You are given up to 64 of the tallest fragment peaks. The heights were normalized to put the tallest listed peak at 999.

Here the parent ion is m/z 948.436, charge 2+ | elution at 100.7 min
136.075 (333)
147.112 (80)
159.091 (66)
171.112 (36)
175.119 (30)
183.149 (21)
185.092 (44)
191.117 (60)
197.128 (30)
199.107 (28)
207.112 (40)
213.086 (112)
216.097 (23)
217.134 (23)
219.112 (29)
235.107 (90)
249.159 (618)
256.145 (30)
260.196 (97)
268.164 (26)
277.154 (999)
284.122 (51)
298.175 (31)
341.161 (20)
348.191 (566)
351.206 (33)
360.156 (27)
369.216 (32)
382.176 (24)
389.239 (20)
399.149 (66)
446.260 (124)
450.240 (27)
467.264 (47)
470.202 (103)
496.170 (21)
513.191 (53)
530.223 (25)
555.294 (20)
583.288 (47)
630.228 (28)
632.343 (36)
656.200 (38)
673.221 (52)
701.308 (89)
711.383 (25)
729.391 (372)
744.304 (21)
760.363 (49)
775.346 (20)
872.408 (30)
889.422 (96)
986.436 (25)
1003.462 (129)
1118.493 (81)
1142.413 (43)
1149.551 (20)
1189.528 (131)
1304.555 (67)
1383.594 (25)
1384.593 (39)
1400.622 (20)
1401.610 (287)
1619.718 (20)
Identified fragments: 277.154 [b2], 249.159 [a2], 348.191 [b3], 729.391 [y6], 136.075 [Imm-Y], 1401.610 [y12], 1189.528 [y10], 1003.462 [y8], 446.260 [y4], 213.086 [int(PD)], 470.202 [int(PWGE)], 260.196 [y2], 889.422 [y7], 235.107 [int(YA)], 701.308 [y12 2+], 1118.493 [y9], 147.112 [y1], 1304.555 [y11], 399.149 [int(PDAN[Deamidated])], 159.091 [Imm-W], 191.117 [int(AF-CO)], 513.191 [int(PDAN[Deamidated]N)], 673.221 [int(PDAN[Deamidated]NC[Carbamidomethyl])], 284.122 [int(PDA)], 760.363 [b7-H2O], 583.288 [int(PWGEL)], 185.092 [int(PD-CO)], 207.112 [int(YA-CO)], 1384.593 [y12-NH3], 632.343 [y5], 219.112 [int(AF)], 360.156 [int(FPD)], 986.436 [y8-NH3], 711.383 [y6-H2O], 1383.594 [y12-H2O], 382.176 [int(YAF)], 341.161 [int(PWG)], 1619.718 [y14], 389.239 [y3]
Potential peptides:
- IYAFPDAN[Deamidated]NC[Carbamidomethyl]PWGELK [99%]
Molecular formula: C87H122N20O26S
Theoretical neutral mass: 1894.8560 Da
Explained intensity: 88%
Bond coverage: 14 of 15
Residues whose order the peaks leave open: I1-Y2

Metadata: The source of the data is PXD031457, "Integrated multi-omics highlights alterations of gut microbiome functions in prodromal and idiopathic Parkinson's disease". Experimental condition: organism: human gut metagenome; material: feces. Digestion enzyme: trypsin. Instrument: Q Exactive HF.